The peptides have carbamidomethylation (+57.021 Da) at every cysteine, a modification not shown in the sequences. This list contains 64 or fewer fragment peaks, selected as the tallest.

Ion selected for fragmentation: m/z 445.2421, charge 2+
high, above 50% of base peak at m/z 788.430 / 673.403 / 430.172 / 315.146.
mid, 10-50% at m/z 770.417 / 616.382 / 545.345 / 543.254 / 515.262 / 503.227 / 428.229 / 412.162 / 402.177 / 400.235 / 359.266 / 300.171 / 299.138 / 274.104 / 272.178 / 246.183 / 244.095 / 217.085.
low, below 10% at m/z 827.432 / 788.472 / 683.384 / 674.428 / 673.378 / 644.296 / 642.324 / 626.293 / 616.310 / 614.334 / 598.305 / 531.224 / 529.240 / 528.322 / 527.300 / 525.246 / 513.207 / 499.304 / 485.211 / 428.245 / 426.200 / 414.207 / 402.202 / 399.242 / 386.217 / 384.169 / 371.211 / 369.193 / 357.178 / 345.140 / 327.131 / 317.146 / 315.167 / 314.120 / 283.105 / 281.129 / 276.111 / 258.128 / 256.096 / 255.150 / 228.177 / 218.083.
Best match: TDGAWIVK
Probability correct: 0.99
Other possibilities: none
Modifications: none
Calculated monoisotopic mass: 888.4705 Da
Error: -1.0 ppm
Explained intensity: 73%
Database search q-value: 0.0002
Neutral mass: 888.470 Da
Peak annotations:
b2	217.085
int. DGA	244.095
y2	246.183
b3-H2O	256.096
int. WI-CO	272.178
b3	274.104
int. WI	300.171
int. GAW	315.146
a4	317.146
b4-H2O	327.131
b4	345.140
y3	359.266
int. AWI	371.211
int. WIV	399.242
int. GAWI	428.229
int. DGAW	430.172
a5	503.227
b5-H2O	513.207
y4-NH3	528.322
b5	531.224
y4	545.345
a6	616.310
y5	616.382
b6-H2O	626.293
b6	644.296
y6	673.403
y7-H2O	770.417
y7	788.430

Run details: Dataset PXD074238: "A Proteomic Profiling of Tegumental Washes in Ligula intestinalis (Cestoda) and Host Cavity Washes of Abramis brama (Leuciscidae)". Sample details: extract: PBS wash with protease inhibitors. The proteins were cleaved with trypsin. Note that the instrument was timsTOF Pro.